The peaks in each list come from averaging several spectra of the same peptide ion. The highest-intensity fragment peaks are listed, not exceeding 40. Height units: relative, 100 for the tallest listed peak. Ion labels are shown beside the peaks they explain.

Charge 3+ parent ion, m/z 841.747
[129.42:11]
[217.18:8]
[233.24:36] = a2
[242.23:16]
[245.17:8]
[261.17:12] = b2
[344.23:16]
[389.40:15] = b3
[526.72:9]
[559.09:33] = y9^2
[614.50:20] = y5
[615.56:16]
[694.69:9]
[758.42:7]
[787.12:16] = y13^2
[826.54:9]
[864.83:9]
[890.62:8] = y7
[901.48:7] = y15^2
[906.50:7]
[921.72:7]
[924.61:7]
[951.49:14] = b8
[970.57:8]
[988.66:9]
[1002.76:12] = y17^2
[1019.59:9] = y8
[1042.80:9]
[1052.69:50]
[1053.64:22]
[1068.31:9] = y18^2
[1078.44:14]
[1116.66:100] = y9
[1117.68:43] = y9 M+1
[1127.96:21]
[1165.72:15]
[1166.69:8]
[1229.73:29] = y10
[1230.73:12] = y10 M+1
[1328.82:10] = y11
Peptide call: FLQMSDDNPFVIPEM[+15.9949]EPTLRK
Posterior probability: 0.99
Close rivals: -
Formula: C112H175N27O35S2

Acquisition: Material from Zea mays was analysed. Precursors were fragmented using HCD. Fragment tolerance: 0.5 m/z.